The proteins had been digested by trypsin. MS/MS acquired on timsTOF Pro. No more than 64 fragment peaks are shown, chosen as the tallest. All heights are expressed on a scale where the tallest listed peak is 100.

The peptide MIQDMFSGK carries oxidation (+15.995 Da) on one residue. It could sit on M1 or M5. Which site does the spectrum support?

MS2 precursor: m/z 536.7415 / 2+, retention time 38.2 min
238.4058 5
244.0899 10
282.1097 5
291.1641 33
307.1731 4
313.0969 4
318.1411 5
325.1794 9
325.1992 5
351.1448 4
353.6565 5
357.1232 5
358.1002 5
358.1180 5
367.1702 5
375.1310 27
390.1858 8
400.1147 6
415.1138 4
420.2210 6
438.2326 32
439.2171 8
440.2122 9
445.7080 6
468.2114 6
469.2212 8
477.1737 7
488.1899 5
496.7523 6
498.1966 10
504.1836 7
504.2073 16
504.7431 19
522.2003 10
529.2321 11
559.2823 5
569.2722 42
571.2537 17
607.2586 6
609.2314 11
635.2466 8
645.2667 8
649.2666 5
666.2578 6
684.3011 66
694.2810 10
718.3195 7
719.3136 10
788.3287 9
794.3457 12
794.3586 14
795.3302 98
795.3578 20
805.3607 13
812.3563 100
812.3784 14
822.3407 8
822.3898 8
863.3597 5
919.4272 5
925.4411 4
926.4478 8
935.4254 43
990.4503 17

Position of the modification: M1. Written out: M(ox)IQDMFSGK. Putting the modification on M1 matches y5 at 569.2722, y6 at 684.3011 and y7 at 812.3563; putting it on M5 does not.

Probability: 99%
Annotation: 812.3563: y7, 795.3302: y7-NH3, 684.3011: y6, 569.2722: y5, 291.1641: y3, 438.2326: y4, 375.1310: internal QDM, 504.7431: precursor-CH4SO 2+, 571.2537: b5-CH4SO, 504.2073: b4, 794.3457: y7-H2O, 244.0899: internal QD, 522.2003: internal QDMF, 440.2122: b4-CH4SO, 635.2466: b5, 718.3195: b6-CH4SO, 420.2210: y4-H2O, 607.2586: a5, 925.4411: y8